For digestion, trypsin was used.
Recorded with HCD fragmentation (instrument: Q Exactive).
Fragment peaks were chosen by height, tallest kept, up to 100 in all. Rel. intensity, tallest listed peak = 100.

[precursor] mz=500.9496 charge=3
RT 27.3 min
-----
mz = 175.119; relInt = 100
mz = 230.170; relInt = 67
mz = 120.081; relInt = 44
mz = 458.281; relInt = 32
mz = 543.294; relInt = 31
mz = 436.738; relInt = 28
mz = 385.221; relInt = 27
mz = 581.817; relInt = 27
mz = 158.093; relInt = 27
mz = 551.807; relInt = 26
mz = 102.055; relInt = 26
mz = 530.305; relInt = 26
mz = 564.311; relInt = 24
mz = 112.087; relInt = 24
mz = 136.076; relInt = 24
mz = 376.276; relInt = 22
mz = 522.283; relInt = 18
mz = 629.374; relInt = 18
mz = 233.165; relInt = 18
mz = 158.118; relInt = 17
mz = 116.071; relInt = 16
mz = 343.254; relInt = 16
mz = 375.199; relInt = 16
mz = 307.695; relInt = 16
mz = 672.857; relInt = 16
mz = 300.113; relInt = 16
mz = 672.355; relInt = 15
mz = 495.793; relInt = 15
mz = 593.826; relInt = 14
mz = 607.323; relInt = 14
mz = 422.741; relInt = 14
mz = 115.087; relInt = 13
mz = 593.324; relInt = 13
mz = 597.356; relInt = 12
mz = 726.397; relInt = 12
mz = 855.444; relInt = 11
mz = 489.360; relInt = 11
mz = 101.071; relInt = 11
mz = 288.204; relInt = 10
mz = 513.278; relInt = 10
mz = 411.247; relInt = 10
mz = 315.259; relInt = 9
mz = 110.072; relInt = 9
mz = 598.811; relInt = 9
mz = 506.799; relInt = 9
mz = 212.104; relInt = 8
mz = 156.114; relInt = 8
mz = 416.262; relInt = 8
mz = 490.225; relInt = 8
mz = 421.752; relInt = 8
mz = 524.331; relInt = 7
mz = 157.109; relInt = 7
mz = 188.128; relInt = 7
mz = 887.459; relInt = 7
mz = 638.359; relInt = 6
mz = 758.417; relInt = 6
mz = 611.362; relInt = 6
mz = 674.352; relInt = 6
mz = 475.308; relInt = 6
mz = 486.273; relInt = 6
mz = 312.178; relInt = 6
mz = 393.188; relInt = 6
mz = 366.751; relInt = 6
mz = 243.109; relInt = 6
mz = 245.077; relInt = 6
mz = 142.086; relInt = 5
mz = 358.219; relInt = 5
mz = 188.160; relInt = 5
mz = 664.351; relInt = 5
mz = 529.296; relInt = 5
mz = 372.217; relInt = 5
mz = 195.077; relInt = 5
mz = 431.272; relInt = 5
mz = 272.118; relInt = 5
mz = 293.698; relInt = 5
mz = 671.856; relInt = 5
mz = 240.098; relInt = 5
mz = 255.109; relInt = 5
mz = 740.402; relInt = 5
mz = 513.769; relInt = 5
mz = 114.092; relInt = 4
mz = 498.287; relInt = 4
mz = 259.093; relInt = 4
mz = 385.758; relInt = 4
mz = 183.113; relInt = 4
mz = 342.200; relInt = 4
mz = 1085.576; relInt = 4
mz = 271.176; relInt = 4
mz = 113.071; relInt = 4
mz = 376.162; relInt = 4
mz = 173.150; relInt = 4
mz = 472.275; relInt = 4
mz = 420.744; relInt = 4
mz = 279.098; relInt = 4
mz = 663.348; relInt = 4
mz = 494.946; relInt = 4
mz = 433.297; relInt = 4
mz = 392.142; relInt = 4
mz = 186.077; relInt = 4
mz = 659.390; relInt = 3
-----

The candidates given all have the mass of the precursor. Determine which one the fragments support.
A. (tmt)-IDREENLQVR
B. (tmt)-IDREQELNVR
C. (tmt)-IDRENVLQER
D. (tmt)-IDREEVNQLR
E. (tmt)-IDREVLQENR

Selected: D, (tmt)-IDREEVNQLR. b and y ions matched to peaks: 10 for A, 8 for B, 8 for C, 17 for D and 9 for E.

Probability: 0.99
What each peak is:
m/z 101.071: immonium Q
m/z 102.055: immonium E
m/z 112.087: immonium R-NH3
m/z 157.109: y1-H2O+
m/z 158.093: y1-NH3+
m/z 175.119: y1+
m/z 230.170: intact tag
m/z 271.176: y2-NH3+
m/z 288.204: y2+
m/z 307.695: b3++
m/z 315.259: a1+
m/z 343.254: b1+
m/z 372.217: b4++
m/z 416.262: y3+
m/z 436.738: b5++
m/z 458.281: b2+
m/z 486.273: b6++
m/z 494.946: prec-H2O+++
m/z 513.278: y4-NH3+
m/z 513.769: y8-NH3++
m/z 522.283: y8++
m/z 530.305: y4+
m/z 543.294: b7++
m/z 597.356: b3-NH3+
m/z 598.811: b8-NH3++
m/z 607.323: b8++
m/z 629.374: y5+
m/z 726.397: b4-NH3+
m/z 740.402: y6-H2O+
m/z 758.417: y6+
m/z 855.444: b5-NH3+
m/z 887.459: y7+
m/z 1085.576: b7+